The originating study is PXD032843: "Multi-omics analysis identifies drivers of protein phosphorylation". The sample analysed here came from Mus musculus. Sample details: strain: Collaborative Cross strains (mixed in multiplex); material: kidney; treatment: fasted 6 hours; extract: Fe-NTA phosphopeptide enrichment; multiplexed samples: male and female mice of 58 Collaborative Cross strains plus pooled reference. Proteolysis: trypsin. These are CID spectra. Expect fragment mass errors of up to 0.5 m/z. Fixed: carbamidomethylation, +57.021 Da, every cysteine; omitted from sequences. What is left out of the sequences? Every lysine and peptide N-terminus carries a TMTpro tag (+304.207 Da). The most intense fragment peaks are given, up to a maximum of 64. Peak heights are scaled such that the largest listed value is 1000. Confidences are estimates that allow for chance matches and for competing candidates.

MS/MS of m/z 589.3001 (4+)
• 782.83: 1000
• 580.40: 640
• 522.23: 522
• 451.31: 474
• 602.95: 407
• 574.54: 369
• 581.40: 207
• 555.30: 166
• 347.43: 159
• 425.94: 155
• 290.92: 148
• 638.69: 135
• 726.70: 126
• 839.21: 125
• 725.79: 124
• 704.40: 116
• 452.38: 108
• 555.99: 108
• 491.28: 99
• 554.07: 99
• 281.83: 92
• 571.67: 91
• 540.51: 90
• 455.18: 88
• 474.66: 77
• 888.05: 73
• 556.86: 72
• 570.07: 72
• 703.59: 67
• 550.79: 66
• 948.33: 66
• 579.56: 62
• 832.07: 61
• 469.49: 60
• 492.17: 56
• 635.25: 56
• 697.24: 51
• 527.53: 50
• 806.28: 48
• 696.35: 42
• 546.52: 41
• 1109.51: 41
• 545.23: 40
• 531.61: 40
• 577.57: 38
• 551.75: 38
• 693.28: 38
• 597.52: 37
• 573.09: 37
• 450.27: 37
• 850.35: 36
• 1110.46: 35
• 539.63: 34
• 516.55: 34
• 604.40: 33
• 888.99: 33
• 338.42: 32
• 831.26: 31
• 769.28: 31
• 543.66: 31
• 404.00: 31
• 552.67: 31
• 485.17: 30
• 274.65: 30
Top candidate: SLS[Phospho]FEMQPDELLEK
Confidence: 60%
Alternatives: S[Phospho]LSFEMQPDELLEK (35%)
Positional isomers that this scan does not fully resolve.
Taxon: Mus musculus
What each peak is for the leading candidate: 290.92 y2²⁺, 347.43 y3²⁺, 425.94 b5-H3PO4²⁺, 451.31 y1, 452.38 y1+i, 491.28 b6-H3PO4²⁺, 540.51 b6²⁺, 555.30 b7-H3PO4²⁺, 574.54 y7²⁺, 580.40 y2, 581.40 y2+i, 638.69 y8²⁺, 725.79 b10-H3PO4²⁺, 782.83 b11-H3PO4²⁺, 839.21 b12-H3PO4²⁺, 850.35 b5-H3PO4, 888.05 b12²⁺, 948.33 b5, 1109.51 b7-H3PO4, 1110.46 b7-H3PO4+i